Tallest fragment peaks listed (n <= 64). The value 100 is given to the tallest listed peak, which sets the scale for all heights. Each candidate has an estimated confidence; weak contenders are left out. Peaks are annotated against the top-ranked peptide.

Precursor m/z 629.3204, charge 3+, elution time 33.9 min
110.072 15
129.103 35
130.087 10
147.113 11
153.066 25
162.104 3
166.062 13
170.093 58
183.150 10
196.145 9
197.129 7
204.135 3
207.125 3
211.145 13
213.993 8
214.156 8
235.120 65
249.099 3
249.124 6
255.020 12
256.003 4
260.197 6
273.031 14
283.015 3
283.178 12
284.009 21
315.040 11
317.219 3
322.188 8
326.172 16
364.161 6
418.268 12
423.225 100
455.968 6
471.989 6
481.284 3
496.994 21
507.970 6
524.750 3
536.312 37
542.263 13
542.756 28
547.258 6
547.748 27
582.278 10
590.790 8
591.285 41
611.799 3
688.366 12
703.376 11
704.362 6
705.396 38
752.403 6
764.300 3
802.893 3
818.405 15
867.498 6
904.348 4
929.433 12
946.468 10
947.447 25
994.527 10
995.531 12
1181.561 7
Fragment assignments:
| m/z | ion |
|---|---|
| 147.113 | y1 +K |
| 260.197 | y2 +I |
| 418.268 | y4 +GT |
| 703.376 | y7 +GNN |
| 946.468 | y9 +EN |
| 542.263 | y10^2+ +H |
| 590.790 | y11^2+ +P |
| 129.103 | y1-H2O |
| 130.087 | y1-NH3 |
| 929.433 | y9-NH3 |
| 582.278 | y11-NH3^2+ |
| 688.366 | b6-H2O |
| 611.799 | b11-H2O^2+ |
| 110.072 | H immonium |
Ranked matches:
* (+42.01)-QIPPLDPHENGNNGTIK	90%
PTMs: acetylation on the N-terminus; Elemental formula: C81H128N24O28; Error: +3.4 ppm; Share of listed intensity explained: 18%; Cleavages seen: 7 of 16; Taxon: Homo sapiens; Observed mass: 1884.939 Da; Order not shown by the fragments: Q1-D6, E9-N10, G11-N13, G14-T15

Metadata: The origin of the sample is Homo sapiens. Digestion enzyme: trypsin. Precursor fragmentation: HCD.